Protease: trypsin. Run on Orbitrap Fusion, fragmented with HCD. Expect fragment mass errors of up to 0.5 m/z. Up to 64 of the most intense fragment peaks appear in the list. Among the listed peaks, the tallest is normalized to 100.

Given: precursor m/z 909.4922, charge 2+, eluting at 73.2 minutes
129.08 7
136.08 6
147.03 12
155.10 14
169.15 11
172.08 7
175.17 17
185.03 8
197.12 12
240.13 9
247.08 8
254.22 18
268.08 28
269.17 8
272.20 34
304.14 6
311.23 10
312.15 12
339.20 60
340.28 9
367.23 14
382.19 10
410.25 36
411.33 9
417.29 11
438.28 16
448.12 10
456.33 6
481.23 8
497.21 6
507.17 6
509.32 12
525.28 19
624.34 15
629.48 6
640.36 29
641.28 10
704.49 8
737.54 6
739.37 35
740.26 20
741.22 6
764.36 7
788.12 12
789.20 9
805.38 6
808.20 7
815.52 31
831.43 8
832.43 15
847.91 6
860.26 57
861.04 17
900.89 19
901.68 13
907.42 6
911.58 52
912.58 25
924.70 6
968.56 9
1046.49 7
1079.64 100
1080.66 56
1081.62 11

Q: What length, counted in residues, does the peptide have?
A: 19 residues long.

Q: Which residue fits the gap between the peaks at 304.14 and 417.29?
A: With a residue mass of 113.08, leucine or isoleucine (L/I) matches the gap of 113.15.

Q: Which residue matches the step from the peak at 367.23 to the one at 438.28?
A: Subtraction gives 71.05, which matches the residue mass of alanine (A) (71.04).

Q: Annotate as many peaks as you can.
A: y1 = 175.17, y2 = 304.14, y3 = 417.29, y5 = 629.48, y9 = 911.58, y9(2+) = 456.33, y11 = 1079.64, y18(2+) = 860.26, b2 = 197.12, b3 = 254.22, b4 = 367.23, b5 = 438.28, b6 = 509.32, b7 = 624.34, b8 = 739.37, b10 = 907.42, a2 = 169.15, a4 = 339.20, a5 = 410.25, a6 = 481.23, b8 13C = 740.26, y9 13C = 912.58, y11 13C = 1080.66

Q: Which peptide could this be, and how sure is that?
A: VPGLAADDPAPGGAIVLER
Probability correct: 99%